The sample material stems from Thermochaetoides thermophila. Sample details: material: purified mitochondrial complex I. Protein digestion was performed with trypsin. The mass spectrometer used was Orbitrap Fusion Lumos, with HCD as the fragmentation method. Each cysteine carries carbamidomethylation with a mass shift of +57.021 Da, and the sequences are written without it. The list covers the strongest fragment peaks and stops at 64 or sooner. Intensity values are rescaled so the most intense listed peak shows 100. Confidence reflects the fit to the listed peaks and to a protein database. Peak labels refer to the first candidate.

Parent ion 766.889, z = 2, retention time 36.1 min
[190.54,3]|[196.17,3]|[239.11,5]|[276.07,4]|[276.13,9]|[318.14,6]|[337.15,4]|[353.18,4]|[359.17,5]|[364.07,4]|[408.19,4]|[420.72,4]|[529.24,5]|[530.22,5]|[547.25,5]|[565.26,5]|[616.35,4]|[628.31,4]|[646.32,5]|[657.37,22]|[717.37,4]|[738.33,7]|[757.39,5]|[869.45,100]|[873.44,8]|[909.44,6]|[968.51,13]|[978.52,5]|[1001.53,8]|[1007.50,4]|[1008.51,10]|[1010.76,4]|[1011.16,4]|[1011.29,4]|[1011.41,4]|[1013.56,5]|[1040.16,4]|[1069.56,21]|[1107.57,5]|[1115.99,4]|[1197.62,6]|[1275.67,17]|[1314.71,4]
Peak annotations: 276.13 [internal FQ], 318.14 [b3-H2O], 547.25 [b5-H2O], 565.26 [b5], 646.32 [b6-H2O], 657.37 [y6], 869.45 [y8], 968.51 [y9], 1069.56 [y10], 1197.62 [y11]
Leading candidate: TSFQTVPDLGNTPR
Probability: 0.90
Close rivals: nothing close
Modifications: none
Elemental formula: C66H105N19O23
Share of listed intensity explained: 54%
From protein: Calcium-channel protein CCH1 (CTHT_0010090, G0S0I0)
Location: 184-197
Observed mass: 1531.763 Da